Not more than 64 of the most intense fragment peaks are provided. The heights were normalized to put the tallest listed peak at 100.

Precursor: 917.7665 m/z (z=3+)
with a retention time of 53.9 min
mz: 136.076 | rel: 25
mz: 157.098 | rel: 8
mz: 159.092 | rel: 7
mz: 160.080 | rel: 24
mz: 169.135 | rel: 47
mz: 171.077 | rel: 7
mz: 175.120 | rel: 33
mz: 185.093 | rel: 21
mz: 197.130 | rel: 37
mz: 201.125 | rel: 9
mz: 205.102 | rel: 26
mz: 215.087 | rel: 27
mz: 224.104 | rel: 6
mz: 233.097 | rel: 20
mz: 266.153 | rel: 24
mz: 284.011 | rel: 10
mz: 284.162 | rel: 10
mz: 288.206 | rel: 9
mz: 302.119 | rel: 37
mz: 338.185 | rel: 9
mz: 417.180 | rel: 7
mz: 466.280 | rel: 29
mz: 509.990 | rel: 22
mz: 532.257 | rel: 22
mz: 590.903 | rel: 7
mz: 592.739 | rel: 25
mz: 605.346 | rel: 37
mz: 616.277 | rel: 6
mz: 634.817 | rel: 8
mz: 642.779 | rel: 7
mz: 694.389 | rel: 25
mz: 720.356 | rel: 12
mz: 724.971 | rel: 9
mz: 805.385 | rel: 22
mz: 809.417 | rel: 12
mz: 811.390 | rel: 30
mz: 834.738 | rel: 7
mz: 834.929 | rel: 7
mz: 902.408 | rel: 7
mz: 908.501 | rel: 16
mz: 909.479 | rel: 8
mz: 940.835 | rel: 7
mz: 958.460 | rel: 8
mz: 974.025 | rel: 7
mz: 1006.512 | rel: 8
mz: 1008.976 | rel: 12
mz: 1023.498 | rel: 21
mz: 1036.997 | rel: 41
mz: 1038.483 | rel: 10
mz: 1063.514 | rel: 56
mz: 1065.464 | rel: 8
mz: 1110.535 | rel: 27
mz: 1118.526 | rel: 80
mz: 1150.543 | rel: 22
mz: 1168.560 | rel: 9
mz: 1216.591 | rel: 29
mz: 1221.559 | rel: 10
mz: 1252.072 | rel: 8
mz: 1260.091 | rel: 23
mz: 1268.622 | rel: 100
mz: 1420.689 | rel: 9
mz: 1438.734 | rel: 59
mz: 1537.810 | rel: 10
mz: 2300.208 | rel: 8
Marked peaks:
175.120  y1 +R
338.185  y2 +Y
466.280  y3 +K
694.389  y5 +LD
809.417  y6 +D
908.501  y7 +V
1023.498  y8 +D
1110.535  y9 +S
1268.622  y11 +GT
634.817  y11^2+
1438.734  y13 +GI
1537.810  y14 +V
834.929  y15^2+ +M
1036.997  y19^2+
1118.526  y20^2+ +Y
1216.591  y22^2+ +PV
811.390  y22^3+
1260.091  y23^2+ +S
233.097  b2 +MT
417.180  b4 +SP
1420.689  y13-H2O
215.087  b2-H2O
302.119  b3-H2O
1065.464  b10-H2O
205.102  a2
157.098  int VG
169.135  int PV-CO
185.093  int SP
197.130  int PV
266.153  int SPV-H2O
284.162  int SPV
136.076  immonium Y
First choice: MTSPVYGTDMMVGIGTSDVDLDKYR (almost certain)
Mods: none
Calculated monoisotopic mass: 2750.2601 Da
Matched intensity: 67%
Bonds covered: 17 of 24
Protein match: SPRY domain-containing SOCS box protein 3 (SPSB3, Q6PJ21)
Observed mass: 2750.278 Da

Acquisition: Origin (species): Homo sapiens. enzyme=trypsin. Fragment ions were generated by HCD.